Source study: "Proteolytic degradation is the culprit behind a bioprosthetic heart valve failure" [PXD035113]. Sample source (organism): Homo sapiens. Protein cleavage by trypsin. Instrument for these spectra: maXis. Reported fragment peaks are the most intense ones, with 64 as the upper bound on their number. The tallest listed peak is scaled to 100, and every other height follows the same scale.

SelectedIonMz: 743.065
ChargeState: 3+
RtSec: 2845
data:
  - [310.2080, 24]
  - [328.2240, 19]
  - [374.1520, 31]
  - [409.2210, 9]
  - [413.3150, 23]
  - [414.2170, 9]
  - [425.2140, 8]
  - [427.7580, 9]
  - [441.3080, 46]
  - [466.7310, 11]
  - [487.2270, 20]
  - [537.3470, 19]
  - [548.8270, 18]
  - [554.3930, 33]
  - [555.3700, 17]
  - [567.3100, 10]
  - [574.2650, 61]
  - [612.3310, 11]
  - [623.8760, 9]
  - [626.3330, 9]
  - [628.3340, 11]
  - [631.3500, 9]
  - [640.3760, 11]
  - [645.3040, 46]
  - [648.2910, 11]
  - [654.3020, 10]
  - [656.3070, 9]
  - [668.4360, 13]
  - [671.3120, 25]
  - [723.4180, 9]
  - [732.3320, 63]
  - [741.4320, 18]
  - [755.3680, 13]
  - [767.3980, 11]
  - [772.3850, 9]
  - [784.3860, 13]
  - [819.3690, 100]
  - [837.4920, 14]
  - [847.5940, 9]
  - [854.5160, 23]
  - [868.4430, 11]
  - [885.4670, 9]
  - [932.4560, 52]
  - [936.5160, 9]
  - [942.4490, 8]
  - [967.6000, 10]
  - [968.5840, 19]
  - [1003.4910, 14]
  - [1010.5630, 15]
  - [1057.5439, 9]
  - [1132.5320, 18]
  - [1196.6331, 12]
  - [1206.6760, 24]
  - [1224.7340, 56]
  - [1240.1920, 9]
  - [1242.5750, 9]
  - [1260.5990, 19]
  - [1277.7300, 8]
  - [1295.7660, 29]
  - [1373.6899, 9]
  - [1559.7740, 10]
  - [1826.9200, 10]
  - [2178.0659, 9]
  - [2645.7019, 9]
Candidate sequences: {"ITLIINWLQEALSSASLAHM(ox)": "80%", "ITLIINWLQEALSSASLAH(ox)M": "15%"}
Positional isomers that this scan does not fully resolve.
Protein: Apolipoprotein B-100 (APOB, P04114); Taxon: Homo sapiens
Assignments for the leading candidate:
| m/z | ion |
|---|---|
| 328.2240 | b3 |
| 374.1520 | y3 |
| 409.2210 | int SLAH |
| 413.3150 | a4 |
| 414.2170 | int INW |
| 441.3080 | b4 |
| 466.7310 | y9^2 |
| 554.3930 | b5 |
| 574.2650 | y5 |
| 645.3040 | y6 |
| 668.4360 | b6 |
| 732.3320 | y7 |
| 755.3680 | y8-CH4SO |
| 819.3690 | y8 |
| 837.4920 | b7-NH3 |
| 854.5160 | b7 |
| 932.4560 | y9 |
| 967.6000 | b8 |
| 1003.4910 | y10 |
| 1057.5439 | y19^2 |
| 1132.5320 | y11 |
| 1242.5750 | y12-H2O |
| 1260.5990 | y12 |
| 1277.7300 | b11-H2O |
| 1373.6899 | y13 |